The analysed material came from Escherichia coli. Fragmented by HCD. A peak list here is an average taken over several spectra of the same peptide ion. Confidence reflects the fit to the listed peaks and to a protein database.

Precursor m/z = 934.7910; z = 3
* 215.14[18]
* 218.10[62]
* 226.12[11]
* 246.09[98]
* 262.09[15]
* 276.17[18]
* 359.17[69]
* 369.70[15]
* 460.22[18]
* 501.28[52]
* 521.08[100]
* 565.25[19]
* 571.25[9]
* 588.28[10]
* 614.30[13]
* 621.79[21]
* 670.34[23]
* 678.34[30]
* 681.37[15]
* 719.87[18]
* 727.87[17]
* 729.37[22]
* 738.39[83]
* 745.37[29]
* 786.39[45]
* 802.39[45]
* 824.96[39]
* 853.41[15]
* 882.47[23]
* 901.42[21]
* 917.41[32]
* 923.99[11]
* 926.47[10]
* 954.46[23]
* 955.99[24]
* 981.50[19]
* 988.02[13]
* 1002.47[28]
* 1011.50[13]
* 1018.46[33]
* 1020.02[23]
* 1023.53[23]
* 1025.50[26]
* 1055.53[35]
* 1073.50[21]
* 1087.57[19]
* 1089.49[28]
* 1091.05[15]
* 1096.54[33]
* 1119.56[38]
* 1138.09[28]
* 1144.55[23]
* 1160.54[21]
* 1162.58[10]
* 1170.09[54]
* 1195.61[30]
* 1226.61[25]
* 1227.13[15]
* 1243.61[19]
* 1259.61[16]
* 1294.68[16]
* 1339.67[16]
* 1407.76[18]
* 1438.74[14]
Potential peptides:
1) NMITGAAQM[+15.9949]D[+57.0215]GAILVVAATDGPMPQTR [toss-up, 60%]
2) NMITGAAQMD[+57.0215]GAILVVAATDGPM[+15.9949]PQTR [long shot, 35%]
Too few site-determining ions to place the modification firmly.
Interpreted peaks for the leading candidate:
ion	m/z
a2	218.10
b2	246.09
y2	276.17
b3	359.17
b4	460.22
y4	501.28
b6-NH3	571.25
b6	588.28
y14-NH3(2+)	719.87
y6	729.37
y7	786.39
y8	901.42
y18-NH3(2+)	926.47
y9	1002.47
y10	1073.50
y11	1144.55
y12	1243.61
y14-NH3	1438.74